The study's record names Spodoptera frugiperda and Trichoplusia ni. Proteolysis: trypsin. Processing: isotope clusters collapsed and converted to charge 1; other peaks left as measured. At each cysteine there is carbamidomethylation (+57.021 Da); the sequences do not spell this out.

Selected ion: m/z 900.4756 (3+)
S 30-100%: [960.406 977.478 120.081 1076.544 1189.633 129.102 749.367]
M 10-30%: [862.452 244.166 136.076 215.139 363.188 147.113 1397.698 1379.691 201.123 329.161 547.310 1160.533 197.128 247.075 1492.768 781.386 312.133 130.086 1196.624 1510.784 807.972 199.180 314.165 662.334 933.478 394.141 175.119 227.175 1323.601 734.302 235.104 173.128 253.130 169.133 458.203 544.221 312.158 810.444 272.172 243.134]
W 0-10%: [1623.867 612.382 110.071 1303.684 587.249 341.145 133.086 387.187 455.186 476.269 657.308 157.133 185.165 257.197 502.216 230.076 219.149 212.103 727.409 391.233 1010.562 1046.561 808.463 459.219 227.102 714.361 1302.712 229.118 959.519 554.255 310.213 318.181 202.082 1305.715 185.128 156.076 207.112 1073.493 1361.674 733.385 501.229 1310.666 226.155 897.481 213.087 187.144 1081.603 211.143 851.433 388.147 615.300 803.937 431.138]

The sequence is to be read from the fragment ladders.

The 3+ precursor ion, m/z 900.4756, has neutral mass 2698.405 Da.

y series, read from the C-terminus, beginning at water plus a proton (19.018):
y1 147.113: +128.095 = K
y3 363.188: +216.075 = perhaps D + T, or E + S (order unknown)
y4 476.269: +113.081 = L/I
y5 547.310: +71.041 = A
y6 662.334: +115.024 = D
y7 749.367: +87.033 = S
y8 862.452: +113.085 = L/I
y9 977.478: +115.026 = D
y10 1076.544: +99.066 = V
y11 1189.633: +113.089 = L/I
y12 1302.712: +113.079 = L/I
Interval from the last y ion to the full peptide (MH+): 1396.70 = an unassigned stretch

b ions: N-terminus first, starting mass one proton (1.007):
b2 257.197: +256.190 = a mass that would fit K + K
b ion 810.444: +553.247 = an unassigned stretch
b ion 897.481: +87.037 = S
b ion 1010.562: +113.081 = L/I
b ion 1081.603: +71.041 = A
b ion 1196.624: +115.021 = D
b ion 1310.666: +114.042 = N
b ion 1397.698: +87.032 = S
b ion 1510.784: +113.086 = L/I
b ion 1623.867: +113.083 = L/I

Sequence with mass gaps: (256.190 Da)(553.247 Da)SLADNSLLVDLSDAL(216.075 Da)K. Mass does not tell L from I, so L stands for either.

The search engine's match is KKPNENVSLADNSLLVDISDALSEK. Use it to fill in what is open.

256.190 Da is KK, whose residues add up to 256.190.
553.247 Da is PNENV, whose residues add up to 553.250.
216.075 Da is SE, whose residues add up to 216.075.
The peptide's calculated mass is 2698.403 Da.

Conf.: very high, 99%
Fragment annotation: {"147.113": "y1", "363.188": "y3", "476.269": "y4", "547.310": "y5", "662.334": "y6", "749.367": "y7", "862.452": "y8", "977.478": "y9", "1076.544": "y10", "1189.633": "y11", "1302.712": "y12", "257.197": "b2", "129.102": "b2(2+)", "810.444": "b7", "897.481": "b8", "1010.562": "b9", "1081.603": "b10", "1196.624": "b11", "1310.666": "b12", "1397.698": "b13", "1510.784": "b14", "1623.867": "b15", "130.086": "y1-17", "1379.691": "b13-18", "1492.768": "b14-18", "341.145": "int. PNE", "387.187": "int. SLAD", "388.147": "int. ADNS", "455.186": "int. PNEN", "554.255": "int. PNENV"}